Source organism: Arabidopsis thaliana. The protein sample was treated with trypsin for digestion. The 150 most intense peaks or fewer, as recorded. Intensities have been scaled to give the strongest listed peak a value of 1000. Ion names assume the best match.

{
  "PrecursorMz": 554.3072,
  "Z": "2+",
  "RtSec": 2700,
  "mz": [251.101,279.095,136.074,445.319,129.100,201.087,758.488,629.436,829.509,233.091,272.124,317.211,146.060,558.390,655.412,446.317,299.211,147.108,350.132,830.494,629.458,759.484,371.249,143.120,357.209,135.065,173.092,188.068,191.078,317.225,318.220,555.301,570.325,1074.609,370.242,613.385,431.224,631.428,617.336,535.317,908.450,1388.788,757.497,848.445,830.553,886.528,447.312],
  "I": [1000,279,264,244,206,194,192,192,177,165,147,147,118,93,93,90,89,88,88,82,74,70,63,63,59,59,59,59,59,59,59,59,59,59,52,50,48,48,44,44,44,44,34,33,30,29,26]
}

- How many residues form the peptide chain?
  Peptide length = 10 residues.

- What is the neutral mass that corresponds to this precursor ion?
  Neutral mass: 1106.600 Da; formula: (m/z − 1.00728) × 2.

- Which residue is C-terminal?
  Lysine, written K.

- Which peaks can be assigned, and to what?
  317.211: y3
445.319: y4
558.390: y5
629.436: y6
758.488: y7
829.509: y8
279.095: b2
350.132: b3
129.100: y1-H2O
251.101: a2
173.092: internal AE-CO
201.087: internal AE
272.124: internal AEA
370.242: internal AIKG
136.074: Y immonium

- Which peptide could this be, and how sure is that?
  {"DYAEAIKGIK": 0.99}

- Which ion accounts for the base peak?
  Assignment for m/z 251.101: a2, i.e. the first 2 residues (DY), charge 1+, minus CO.

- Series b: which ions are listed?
  b2 and b3.

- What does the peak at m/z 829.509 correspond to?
  m/z 829.509 corresponds to y8, i.e. the last 8 residues (AEAIKGIK), charge 1+.